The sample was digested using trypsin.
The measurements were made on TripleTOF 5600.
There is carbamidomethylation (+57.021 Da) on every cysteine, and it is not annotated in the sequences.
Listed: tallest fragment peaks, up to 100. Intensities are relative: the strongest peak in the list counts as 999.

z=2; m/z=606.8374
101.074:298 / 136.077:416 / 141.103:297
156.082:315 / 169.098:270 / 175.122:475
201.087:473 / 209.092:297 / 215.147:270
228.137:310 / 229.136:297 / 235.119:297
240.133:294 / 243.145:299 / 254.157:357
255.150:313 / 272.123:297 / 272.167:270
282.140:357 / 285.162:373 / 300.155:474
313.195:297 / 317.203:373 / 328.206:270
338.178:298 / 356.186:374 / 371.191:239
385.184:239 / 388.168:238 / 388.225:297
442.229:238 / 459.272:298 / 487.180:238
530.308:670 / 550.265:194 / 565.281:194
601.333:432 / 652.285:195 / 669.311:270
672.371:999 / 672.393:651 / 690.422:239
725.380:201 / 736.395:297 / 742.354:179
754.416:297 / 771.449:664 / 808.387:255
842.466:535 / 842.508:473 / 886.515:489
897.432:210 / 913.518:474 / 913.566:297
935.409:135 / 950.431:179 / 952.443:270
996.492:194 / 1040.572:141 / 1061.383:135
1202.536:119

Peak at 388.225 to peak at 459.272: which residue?
The distance between the peaks is 71.047, which fits the residue mass of alanine (A), 71.037.

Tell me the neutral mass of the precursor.
The neutral mass is 1211.660 Da, from (m/z − 1.00728) × 2.

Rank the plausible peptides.
EAVAAVAAAAAAAR
Confidence: 0.99

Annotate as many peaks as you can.
y8+ (672.371), y6+ (530.308), y9+ (771.449), y1+ (175.122), b3+ (300.155), y11+ (913.518), b2+ (201.087), y7+ (601.333), b3-H2O+ (282.140), y5+ (459.272), y4+ (388.225), b9-H2O+ (736.395), b9+ (754.416), b4+ (371.191), b5+ (442.229)

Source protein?
Alanine- and arginine-rich domain-containing protein (Aard, Q811W1), residues 84 to 97.

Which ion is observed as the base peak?
The signal at m/z 672.371 corresponds to y8+, namely the last 8 residues (AAAAAAAR), charge 1+.

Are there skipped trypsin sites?
Zero.

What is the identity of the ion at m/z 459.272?
The signal at m/z 459.272 corresponds to y5+, namely the last 5 residues (AAAAR), charge 1+.